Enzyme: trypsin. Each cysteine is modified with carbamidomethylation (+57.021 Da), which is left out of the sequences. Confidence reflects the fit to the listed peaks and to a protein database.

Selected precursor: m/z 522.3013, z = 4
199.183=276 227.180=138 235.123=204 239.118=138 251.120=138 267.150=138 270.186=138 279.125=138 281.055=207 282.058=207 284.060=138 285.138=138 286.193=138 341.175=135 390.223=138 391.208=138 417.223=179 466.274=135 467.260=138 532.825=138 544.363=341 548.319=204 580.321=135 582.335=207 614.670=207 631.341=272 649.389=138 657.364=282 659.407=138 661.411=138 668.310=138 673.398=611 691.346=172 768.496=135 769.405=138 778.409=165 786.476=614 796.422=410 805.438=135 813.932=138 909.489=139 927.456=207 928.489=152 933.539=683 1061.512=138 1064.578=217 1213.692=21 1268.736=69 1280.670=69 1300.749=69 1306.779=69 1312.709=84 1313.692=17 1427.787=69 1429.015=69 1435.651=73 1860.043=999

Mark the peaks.
y_4 544.363
y_5 +E 673.398
y_6 +L 786.476
y_7 +F 933.539
y_8 +M 1064.578
y_10 +TF 1312.709
y_15 1860.043
b_2 +LI 227.180
b_6 661.411
a_2 199.183
internal PHTVL 548.319

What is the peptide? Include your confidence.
{"LIPHTVLTFMFLEQLRK": "99%"}

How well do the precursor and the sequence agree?
By calculation the m/z is 522.3025, which means an error of -2.3 ppm.

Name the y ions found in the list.
y4, y5, y6, y7, y8, y10 and y15.

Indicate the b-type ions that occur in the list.
b2 and b6.